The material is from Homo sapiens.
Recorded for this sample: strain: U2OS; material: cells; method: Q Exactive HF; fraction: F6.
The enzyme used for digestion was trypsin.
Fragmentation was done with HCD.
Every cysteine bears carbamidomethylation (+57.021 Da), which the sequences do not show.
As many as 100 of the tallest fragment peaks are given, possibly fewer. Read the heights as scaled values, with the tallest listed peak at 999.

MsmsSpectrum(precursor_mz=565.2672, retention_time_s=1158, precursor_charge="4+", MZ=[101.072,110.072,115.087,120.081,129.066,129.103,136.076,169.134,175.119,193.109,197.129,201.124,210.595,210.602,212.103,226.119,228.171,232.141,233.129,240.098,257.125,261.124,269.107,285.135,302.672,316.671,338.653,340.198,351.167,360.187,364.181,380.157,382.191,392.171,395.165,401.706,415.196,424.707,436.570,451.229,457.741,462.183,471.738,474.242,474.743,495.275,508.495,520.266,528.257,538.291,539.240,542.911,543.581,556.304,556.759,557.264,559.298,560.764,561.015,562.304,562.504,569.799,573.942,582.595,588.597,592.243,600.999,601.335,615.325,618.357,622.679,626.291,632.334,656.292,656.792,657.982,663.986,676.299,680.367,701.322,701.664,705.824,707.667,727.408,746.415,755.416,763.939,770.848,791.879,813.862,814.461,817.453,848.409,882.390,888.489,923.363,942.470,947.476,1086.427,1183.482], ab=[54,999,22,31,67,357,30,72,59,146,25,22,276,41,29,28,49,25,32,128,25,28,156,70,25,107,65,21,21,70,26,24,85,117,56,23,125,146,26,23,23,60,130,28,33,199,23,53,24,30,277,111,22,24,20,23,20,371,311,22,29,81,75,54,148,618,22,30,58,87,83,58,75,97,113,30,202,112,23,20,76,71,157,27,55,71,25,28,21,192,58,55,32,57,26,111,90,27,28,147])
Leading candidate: HMLLHSEVKPYSCHFCGR, 0.99
Modifications: only the fixed ones | Molecular formula: C98H148N30O26S3 | Calculated monoisotopic mass: 2257.0343 Da | Mass error: +2.4 ppm | Bonds covered: 16 of 17 | Protein match: Zinc finger protein 710 (ZNF710, Q8N1W2) | Protein positions: 369-386
Peak identities: 110.07 = imm H, 120.08 = imm F, 136.08 = imm Y, 175.12 = y1, 228.17 = int(VK), 232.14 = y2, 233.13 = int(PY-CO), 261.12 = int(PY), 269.11 = b2, 285.14 = int(HF), 316.67 = b5(2+), 338.65 = y5(2+), 360.19 = b6(2+), 364.18 = b3-H2O, 382.19 = b3, 392.17 = y3, 395.17 = y9(3+), 424.71 = b7(2+), 462.18 = y7(2+), 474.24 = b8(2+), 474.74 = b8(2+) isotope, 495.28 = b4, 528.26 = b13(3+), 538.29 = b9(2+), 539.24 = y4, 542.91 = y13(3+), 560.76 = precursor-H2O(4+), 561.02 = precursor-NH3(4+), 573.94 = b14(3+), 588.60 = y14(3+), 592.24 = y9(2+), 626.29 = y15(3+), 632.33 = b5, 656.29 = y10(2+), 656.79 = y10(2+) isotope, 663.99 = y16(3+), 676.30 = y5, 705.82 = y11(2+), 707.67 = y17(3+), 791.88 = b13(2+), 813.86 = y13(2+), 848.41 = b7, 882.39 = y14(2+), 923.36 = y7, 947.48 = b8, 1086.43 = y8, 1183.48 = y9